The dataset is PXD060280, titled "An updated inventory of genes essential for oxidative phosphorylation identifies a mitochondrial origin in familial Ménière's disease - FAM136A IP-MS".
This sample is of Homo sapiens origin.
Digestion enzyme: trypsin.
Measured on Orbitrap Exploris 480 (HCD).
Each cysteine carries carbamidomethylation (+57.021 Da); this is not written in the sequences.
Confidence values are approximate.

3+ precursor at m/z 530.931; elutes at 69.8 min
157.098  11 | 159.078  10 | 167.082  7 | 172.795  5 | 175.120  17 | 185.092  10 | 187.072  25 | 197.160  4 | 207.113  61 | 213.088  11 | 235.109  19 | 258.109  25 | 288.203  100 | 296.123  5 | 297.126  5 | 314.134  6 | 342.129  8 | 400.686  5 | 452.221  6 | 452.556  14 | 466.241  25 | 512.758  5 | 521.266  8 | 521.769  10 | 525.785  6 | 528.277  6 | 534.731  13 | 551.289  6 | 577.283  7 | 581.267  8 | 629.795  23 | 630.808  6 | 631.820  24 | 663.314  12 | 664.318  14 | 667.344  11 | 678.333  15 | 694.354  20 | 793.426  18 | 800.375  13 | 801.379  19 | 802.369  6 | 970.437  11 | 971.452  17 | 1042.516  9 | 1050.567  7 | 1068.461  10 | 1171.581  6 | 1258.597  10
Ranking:
1. ADAAPDEKVLDSGFR | 0.99
Modifications: none; Formula: C68H107N19O25; Monoisotopic mass: 1589.7686 Da; Share of listed intensity explained: 29%; Bonds covered: 9 of 14; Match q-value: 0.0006; Source protein: Polymeric immunoglobulin receptor (PIGR, P01833); Residues: 578-592; Protein's organism: Homo sapiens; Observed mass: 1589.771 Da
Fragment annotation: 159.078 a2, 175.120 y1, 187.072 b2, 258.109 b3, 342.129 internal PDE, 466.241 y4, 525.785 y9++, 581.267 y5, 631.820 y11++, 667.344 y12++, 694.354 y6, 793.426 y7, 1050.567 y9